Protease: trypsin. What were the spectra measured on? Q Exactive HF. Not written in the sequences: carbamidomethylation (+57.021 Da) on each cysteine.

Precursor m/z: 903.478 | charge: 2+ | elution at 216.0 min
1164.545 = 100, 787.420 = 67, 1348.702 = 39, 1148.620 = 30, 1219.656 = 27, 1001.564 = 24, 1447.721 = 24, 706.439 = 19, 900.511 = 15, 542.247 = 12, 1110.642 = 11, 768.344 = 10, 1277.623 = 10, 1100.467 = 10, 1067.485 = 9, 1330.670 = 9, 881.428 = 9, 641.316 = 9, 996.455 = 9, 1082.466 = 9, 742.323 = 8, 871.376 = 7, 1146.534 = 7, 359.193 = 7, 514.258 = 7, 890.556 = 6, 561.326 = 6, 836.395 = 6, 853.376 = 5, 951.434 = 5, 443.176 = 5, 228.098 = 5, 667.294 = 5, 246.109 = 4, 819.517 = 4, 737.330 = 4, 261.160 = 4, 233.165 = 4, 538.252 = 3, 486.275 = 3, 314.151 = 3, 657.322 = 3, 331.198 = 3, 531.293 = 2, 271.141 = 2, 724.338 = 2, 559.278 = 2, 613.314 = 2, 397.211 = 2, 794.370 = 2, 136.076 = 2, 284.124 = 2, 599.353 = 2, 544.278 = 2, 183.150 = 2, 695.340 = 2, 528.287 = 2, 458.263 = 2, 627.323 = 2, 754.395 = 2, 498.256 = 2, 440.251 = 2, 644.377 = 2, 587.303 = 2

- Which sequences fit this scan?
  1) SSALVEAFTLPESEVVK 0.90

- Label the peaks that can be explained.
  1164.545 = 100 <?>, 787.420 = 67 <y7+>, 1348.702 = 39 <y12+>, 1148.620 = 30 <y10+>, 1219.656 = 27 <y11+>, 1001.564 = 24 <y9+>, 1447.721 = 24 <?>, 706.439 = 19 <?>, 900.511 = 15 <y8+>, 542.247 = 12 <int PESEV>, 1110.642 = 11 <?>, 768.344 = 10 <?>, 1277.623 = 10 <?>, 1100.467 = 10 <?>, 1067.485 = 9 <?>, 1330.670 = 9 <?>, 881.428 = 9 <?>, 641.316 = 9 <int PESEVV>, 996.455 = 9 <?>, 1082.466 = 9 <?>, 742.323 = 8 <?>, 871.376 = 7 <?>, 1146.534 = 7 <?>, 359.193 = 7 <b4+>, 514.258 = 7 <?>, 890.556 = 6 <?>, 561.326 = 6 <y5+>, 836.395 = 6 <?>, 853.376 = 5 <?>, 951.434 = 5 <?>, 443.176 = 5 <int PESE>, 228.098 = 5 <b3-H2O+>, 667.294 = 5 <?>, 246.109 = 4 <b3+>, 819.517 = 4 <?>, 737.330 = 4 <?>, 261.160 = 4 <?>, 233.165 = 4 <?>, 538.252 = 3 <?>, 486.275 = 3 <?>, 314.151 = 3 <?>, 657.322 = 3 <?>, 331.198 = 3 <a4+>, 531.293 = 2 <?>, 271.141 = 2 <?>, 724.338 = 2 <?>, 559.278 = 2 <?>, 613.314 = 2 <?>, 397.211 = 2 <?>, 794.370 = 2 <?>, 136.076 = 2 <?>, 284.124 = 2 <?>, 599.353 = 2 <?>, 544.278 = 2 <?>, 183.150 = 2 <?>, 695.340 = 2 <?>, 528.287 = 2 <?>, 458.263 = 2 <b5+>, 627.323 = 2 <?>, 754.395 = 2 <?>, 498.256 = 2 <?>, 440.251 = 2 <b5-H2O+>, 644.377 = 2 <?>, 587.303 = 2 <b6+>

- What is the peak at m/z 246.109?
  m/z 246.109 is b3+: the first 3 residues (SSA), charge 1+.